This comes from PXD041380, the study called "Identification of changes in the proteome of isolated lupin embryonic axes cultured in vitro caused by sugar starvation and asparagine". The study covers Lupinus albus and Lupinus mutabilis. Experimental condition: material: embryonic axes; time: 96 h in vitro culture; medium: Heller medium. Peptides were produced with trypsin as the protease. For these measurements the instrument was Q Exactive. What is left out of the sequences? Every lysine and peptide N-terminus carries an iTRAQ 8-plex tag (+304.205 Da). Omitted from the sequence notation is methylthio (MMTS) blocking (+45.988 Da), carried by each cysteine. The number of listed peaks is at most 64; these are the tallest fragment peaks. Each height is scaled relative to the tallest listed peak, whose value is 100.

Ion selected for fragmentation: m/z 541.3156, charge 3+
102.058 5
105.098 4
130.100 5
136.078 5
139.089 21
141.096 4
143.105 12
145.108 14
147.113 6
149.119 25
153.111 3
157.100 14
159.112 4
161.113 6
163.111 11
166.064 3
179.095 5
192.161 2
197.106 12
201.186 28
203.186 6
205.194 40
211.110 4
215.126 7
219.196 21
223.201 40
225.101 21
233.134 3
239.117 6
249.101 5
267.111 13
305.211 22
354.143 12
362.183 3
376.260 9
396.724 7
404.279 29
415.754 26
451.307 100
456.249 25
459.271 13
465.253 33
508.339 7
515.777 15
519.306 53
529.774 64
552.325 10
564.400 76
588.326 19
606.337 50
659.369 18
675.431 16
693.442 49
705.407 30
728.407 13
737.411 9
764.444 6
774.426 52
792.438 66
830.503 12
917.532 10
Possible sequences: {"VDSVSHEIK": "99%"}
Modified residues: only the fixed ones
Monoisotopic mass: 1620.9296 Da
Precursor mass error: -2.9 ppm
Explained intensity: 55%
Bond coverage: 7 of 8
Neutral mass: 1620.925 Da
Order not fixed by the main ion series: I8-K9
Peak assignments: intact tag 305.211 | b_1 404.279 | y_4++ 415.754 | b_6-H2O++ 456.249 | y_5++ 459.271 | b_6++ 465.253 | b_2 519.306 | b_7++ 529.774 | y_7++ 552.325 | y_2 564.400 | b_3-H2O 588.326 | b_3 606.337 | y_3-H2O 675.431 | y_3 693.442 | b_4 705.407 | a_5 764.444 | b_5-H2O 774.426 | b_5 792.438 | y_4 830.503 | y_5 917.532